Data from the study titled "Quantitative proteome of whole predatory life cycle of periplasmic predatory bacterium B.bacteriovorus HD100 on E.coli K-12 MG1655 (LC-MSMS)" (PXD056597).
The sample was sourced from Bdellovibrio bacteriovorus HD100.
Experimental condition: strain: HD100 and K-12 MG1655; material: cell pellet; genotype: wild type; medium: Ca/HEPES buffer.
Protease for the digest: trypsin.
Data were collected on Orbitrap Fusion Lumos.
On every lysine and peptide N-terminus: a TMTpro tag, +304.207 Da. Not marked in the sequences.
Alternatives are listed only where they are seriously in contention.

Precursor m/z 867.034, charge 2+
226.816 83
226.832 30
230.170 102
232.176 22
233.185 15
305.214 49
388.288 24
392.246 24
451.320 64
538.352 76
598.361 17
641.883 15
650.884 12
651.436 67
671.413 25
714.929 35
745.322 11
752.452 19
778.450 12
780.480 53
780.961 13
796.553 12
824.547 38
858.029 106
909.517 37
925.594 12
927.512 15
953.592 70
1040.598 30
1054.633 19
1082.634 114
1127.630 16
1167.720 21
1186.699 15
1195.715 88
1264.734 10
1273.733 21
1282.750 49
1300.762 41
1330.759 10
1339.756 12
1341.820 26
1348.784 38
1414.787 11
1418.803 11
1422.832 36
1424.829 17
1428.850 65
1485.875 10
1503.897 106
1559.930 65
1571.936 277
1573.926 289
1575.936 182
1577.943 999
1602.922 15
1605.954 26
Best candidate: SKEELSK, probability 95%
Mods: only the fixed ones; Formula: C58[13C]21H136N12[15N]6O23; Theoretical neutral mass: 1732.0552 Da; Measured neutral mass: 1732.053 Da; Order not shown by the fragments: none
Fragment assignments: 305.214 = cleaved tag, 392.246 = b1, 451.320 = y1, 538.352 = y2, 598.361 = b5^2+, 641.883 = b6^2+, 651.436 = y3, 671.413 = y6^2+, 780.480 = y4, 796.553 = a2, 824.547 = b2, 858.029 = precursor-18^2+, 909.517 = y5, 925.594 = a3, 953.592 = b3, 1054.633 = a4, 1082.634 = b4, 1167.720 = a5, 1195.715 = b5, 1264.734 = b6-18, 1282.750 = b6, 1341.820 = y6